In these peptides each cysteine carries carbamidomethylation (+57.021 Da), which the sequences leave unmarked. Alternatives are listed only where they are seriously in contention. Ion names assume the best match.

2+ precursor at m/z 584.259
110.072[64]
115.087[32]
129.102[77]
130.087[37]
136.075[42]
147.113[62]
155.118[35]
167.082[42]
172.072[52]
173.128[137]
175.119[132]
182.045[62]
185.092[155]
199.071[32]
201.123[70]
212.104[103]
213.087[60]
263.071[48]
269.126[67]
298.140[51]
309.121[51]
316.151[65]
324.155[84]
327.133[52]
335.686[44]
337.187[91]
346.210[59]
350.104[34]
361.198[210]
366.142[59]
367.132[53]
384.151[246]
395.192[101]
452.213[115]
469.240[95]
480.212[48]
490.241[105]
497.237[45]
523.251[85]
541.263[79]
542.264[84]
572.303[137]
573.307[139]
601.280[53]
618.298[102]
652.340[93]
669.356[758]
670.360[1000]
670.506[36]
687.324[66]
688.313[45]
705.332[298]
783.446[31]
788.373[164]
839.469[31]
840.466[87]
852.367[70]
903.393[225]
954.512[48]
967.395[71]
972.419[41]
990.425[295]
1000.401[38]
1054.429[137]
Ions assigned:
175.119 y1 +R
361.198 y2 +W
490.241 y3 +E
618.298 y4 +Q
705.332 y5 +S
852.367 y6 +M[+15.9949]
967.395 y7 +D
1054.429 y8 +S
201.123 b2 +LS
316.151 b3 +D
687.324 y5-H2O
788.373 y6-CH4SO
903.393 y7-CH4SO
990.425 y8-CH4SO
298.140 b3-H2O
173.128 a2
350.104 int(SDM[+15.9949])
Peptide call: LSDM[+15.9949]SQEWR
Estimated confidence: 0.99
PTMs: oxidation on M4; Chemical formula: C48H74N14O18S; Protein: FRAS1-related extracellular matrix protein 2 (FREM2, Q5SZK8); Location: 1036-1044; Protein's organism: Homo sapiens; Neutral mass: 1166.503 Da; Cleavage: one end was not made by the enzyme; Order taken from the database: none

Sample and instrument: The specimen is from Homo sapiens. Sample conditions: material: urine; method: Orbitrap Exploris 480, FAIMS 3 compensation voltages, 180 min gradient. Digested with trypsin. Precursors were fragmented using HCD.